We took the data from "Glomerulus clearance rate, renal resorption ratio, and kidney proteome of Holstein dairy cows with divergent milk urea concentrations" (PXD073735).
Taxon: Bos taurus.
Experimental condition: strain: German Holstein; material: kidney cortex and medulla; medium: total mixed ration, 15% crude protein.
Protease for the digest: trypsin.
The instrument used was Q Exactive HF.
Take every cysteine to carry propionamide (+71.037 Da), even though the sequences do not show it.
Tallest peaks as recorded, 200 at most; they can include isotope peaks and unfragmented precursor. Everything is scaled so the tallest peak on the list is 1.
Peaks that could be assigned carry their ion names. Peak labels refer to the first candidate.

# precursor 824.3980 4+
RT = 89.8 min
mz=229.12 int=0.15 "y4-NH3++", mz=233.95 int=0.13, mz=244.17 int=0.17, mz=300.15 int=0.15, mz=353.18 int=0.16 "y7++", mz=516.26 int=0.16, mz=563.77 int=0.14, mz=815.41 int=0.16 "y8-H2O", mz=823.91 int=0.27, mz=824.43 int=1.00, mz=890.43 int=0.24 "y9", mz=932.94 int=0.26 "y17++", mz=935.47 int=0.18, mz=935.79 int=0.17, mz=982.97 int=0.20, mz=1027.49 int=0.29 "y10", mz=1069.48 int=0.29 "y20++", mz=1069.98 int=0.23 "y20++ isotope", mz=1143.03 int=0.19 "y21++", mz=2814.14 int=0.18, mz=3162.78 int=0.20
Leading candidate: ELQAGTPLSLFGDTYESQ[Deamidated]VMVHGQGSSEGLR
Confidence in the match: 35%
Close rivals: ELQAGTPLSLFGDTYESQVMVHGQGSSEGLR as its M+1 isotope, 15%